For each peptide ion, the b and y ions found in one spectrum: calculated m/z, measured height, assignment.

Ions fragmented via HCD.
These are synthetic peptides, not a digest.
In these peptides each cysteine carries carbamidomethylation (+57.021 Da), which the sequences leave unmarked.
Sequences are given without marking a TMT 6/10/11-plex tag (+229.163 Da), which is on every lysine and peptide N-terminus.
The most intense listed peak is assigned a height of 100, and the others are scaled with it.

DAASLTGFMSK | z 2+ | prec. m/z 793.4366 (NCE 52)
345.197 | 100 "b1"
376.276 | 15 "y1"
416.234 | 53 "b2"
463.308 | 9 "y2"
487.271 | 43 "b3"
574.303 | 28 "b4"
594.348 | 5 "y3"
687.387 | 5 "b5"
788.435 | 3 "b6"
845.457 | 2 "b7"

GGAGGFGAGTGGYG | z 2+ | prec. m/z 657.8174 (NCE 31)
239.103 | 64 "y2"
296.124 | 9 "y3"
353.146 | 10 "y4"
415.250 | 14 "b3"
454.193 | 4 "y5"
472.272 | 10 "b4"
511.215 | 6 "y6"
529.293 | 38 "b5"
582.252 | 6 "y7"
676.362 | 68 "b6"
733.383 | 81 "b7"
804.420 | 100 "b8"
861.442 | 53 "b9"
962.489 | 29 "b10"
1019.511 | 27 "b11"
1076.532 | 86 "b12"

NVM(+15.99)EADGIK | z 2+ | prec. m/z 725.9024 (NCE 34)
344.213 | 43 "b1"
376.276 | 48 "y1"
443.282 | 32 "b2"
489.360 | 5 "y2"
546.381 | 100 "y3"
590.317 | 5 "b3"
661.408 | 12 "y4"
719.360 | 8 "b4"
732.445 | 18 "y5"
790.397 | 2 "b5"
861.488 | 10 "y6"
905.424 | 15 "b6"
1008.523 | 2 "y7"
1075.529 | 2 "b8"

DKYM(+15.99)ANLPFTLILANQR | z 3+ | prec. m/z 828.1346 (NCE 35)
175.119 | 15 "y1"
303.178 | 5 "y2"
345.197 | 19 "b1"
351.731 | 6 "b2 2+"
417.220 | 8 "y3"
433.263 | 11 "b3 2+"
488.258 | 24 "y4"
506.781 | 13 "b4 2+"
542.299 | 13 "b5 2+"
586.843 | 5 "y10 2+"
599.321 | 100 "b6 2+"
601.342 | 45 "y5"
643.385 | 5 "y11 2+"
655.863 | 58 "b7 2+"
704.389 | 2 "b8 2+"
714.426 | 35 "y6"
777.923 | 8 "b9 2+"
827.510 | 21 "y7"
865.518 | 3 "b3"
884.989 | 3 "b11 2+"
928.557 | 32 "y8"
941.531 | 2 "b12 2+"
1075.626 | 19 "y9"
1154.642 | 3 "b16 2+"
1172.679 | 95 "y10"
1197.634 | 6 "b6"
1285.763 | 6 "y11"
1310.718 | 5 "b7"
1399.806 | 3 "y12"
1470.843 | 3 "y13"

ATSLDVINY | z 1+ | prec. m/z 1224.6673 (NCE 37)
301.207 | 9 "b1"
402.255 | 8 "b2"
489.287 | 14 "b3"
602.371 | 6 "b4"
717.398 | 100 "b5"
816.466 | 17 "b6"
929.551 | 5 "b7"
1043.593 | 2 "b8"

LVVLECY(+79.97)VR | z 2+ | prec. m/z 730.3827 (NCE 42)
175.119 | 80 "y1"
274.187 | 9 "y2"
343.254 | 100 "b1"
442.323 | 75 "b2"
517.217 | 10 "y3"
541.391 | 68 "b3"
654.475 | 36 "b4"
677.248 | 29 "y4"
783.518 | 36 "b5"
806.290 | 5 "y5"
919.374 | 19 "y6"
943.548 | 11 "b6"
1018.443 | 19 "y7"
1117.511 | 18 "y8"
1186.578 | 3 "b7"

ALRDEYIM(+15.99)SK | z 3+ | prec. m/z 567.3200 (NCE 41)
285.700 | 18 "b3 2+"
301.207 | 22 "b1"
343.213 | 86 "b4 2+"
376.276 | 68 "y1"
407.735 | 100 "b5 2+"
414.291 | 26 "b2"
463.308 | 90 "y2"
489.266 | 47 "b6 2+"
545.808 | 22 "b7 2+"
570.393 | 4 "b3"
610.343 | 14 "y3"
685.419 | 11 "b4"
814.462 | 19 "b5"
886.491 | 2 "y5"
977.525 | 24 "b6"
1090.609 | 13 "b7"
1324.677 | 23 "b9"

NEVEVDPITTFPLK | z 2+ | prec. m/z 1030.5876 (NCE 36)
344.213 | 23 "b1"
376.276 | 69 "y1"
473.256 | 59 "b2"
489.360 | 5 "y2"
572.324 | 28 "b3"
586.413 | 100 "y3"
701.367 | 56 "b4"
733.481 | 20 "y4"
800.435 | 17 "b5"
834.529 | 8 "y5"
915.462 | 61 "b6"
935.576 | 8 "y6"
1012.515 | 4 "b7"
1125.599 | 4 "b8"
1145.713 | 13 "y8"
1260.740 | 2 "y9"